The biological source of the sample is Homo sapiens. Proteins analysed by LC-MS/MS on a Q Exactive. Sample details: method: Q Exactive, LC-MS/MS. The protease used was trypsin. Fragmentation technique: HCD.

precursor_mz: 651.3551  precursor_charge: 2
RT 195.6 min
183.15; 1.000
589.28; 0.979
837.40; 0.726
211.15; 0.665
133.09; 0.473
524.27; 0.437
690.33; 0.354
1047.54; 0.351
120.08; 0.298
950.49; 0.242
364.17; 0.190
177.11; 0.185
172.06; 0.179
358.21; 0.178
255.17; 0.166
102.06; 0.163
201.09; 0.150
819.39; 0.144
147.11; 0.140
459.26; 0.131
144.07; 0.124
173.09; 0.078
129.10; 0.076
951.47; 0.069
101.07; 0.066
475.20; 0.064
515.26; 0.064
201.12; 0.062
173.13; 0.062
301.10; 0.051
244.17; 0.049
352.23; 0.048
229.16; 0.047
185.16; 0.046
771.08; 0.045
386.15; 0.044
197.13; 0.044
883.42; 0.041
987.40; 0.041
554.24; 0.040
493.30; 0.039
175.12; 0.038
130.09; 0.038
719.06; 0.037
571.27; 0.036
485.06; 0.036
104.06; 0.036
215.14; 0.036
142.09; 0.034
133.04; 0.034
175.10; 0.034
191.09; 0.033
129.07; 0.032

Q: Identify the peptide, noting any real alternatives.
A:
* (+42.01)-VIPLFTPQC(+57.02)GK (99%)

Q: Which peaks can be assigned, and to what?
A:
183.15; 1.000 [int IP-CO]
589.28; 0.979 [y5]
837.40; 0.726 [y7]
211.15; 0.665 [int IP]
133.09; 0.473 [unassigned]
524.27; 0.437 [y9++]
690.33; 0.354 [y6]
1047.54; 0.351 [y9]
120.08; 0.298 [imm. F]
950.49; 0.242 [y8]
364.17; 0.190 [y3]
177.11; 0.185 [unassigned]
172.06; 0.179 [unassigned]
358.21; 0.178 [int PLF]
255.17; 0.166 [b2]
102.06; 0.163 [unassigned]
201.09; 0.150 [unassigned]
819.39; 0.144 [y7-H2O]
147.11; 0.140 [y1]
459.26; 0.131 [int PLFT]
144.07; 0.124 [unassigned]
173.09; 0.078 [unassigned]
129.10; 0.076 [y1-H2O]
951.47; 0.069 [unassigned]
101.07; 0.066 [imm. Q]
475.20; 0.064 [y4-NH3]
515.26; 0.064 [y9-H2O++]
201.12; 0.062 [unassigned]
173.13; 0.062 [unassigned]
301.10; 0.051 [unassigned]
244.17; 0.049 [unassigned]
352.23; 0.048 [b3]
229.16; 0.047 [unassigned]
185.16; 0.046 [unassigned]
771.08; 0.045 [unassigned]
386.15; 0.044 [int PQC(+57.02)]
197.13; 0.044 [unassigned]
883.42; 0.041 [unassigned]
987.40; 0.041 [unassigned]
554.24; 0.040 [unassigned]
493.30; 0.039 [unassigned]
175.12; 0.038 [unassigned]
130.09; 0.038 [y1-NH3]
719.06; 0.037 [unassigned]
571.27; 0.036 [unassigned]
485.06; 0.036 [unassigned]
104.06; 0.036 [unassigned]
215.14; 0.036 [unassigned]
142.09; 0.034 [b1]
133.04; 0.034 [imm. C(cam)]
175.10; 0.034 [unassigned]
191.09; 0.033 [unassigned]
129.07; 0.032 [unassigned]

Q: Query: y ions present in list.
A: y1, y3, y5, y6, y7, y8 and y9.

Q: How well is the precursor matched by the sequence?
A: The theoretical m/z is 651.3497, which gives an error of +8.2 ppm.